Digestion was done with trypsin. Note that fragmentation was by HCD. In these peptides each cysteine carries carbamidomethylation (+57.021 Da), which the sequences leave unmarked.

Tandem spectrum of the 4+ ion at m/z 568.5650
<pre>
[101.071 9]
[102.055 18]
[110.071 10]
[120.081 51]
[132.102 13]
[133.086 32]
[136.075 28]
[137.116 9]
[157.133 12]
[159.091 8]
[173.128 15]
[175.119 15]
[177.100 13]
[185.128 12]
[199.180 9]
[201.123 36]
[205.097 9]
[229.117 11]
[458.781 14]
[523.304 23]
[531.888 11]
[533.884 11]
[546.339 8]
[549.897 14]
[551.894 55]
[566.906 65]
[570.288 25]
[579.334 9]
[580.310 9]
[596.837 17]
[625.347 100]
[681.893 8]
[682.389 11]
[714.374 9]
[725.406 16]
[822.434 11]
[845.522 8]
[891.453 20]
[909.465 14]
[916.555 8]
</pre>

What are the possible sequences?
- DIIHTIESLGFEASLVKKDR (99%)

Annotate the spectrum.
625.347 y11^2
120.081 F immonium
201.123 a2
523.304 y9^2
891.453 b8-18
102.055 E immonium
596.837 y10^2
725.406 y13^2
175.119 y1
458.781 y8^2
909.465 b8
822.434 b7
229.117 b2
682.389 y12^2 M+1
110.071 H immonium
205.097 int(GF)
580.310 b5
546.339 y4
681.893 y12^2
916.555 y8
845.522 y7

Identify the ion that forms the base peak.
m/z 625.347 is due to y11^2, that is, the last 11 residues (GFEASLVKKDR), charge 2+.

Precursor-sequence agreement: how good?
Computed m/z 568.5640, giving +1.7 ppm error.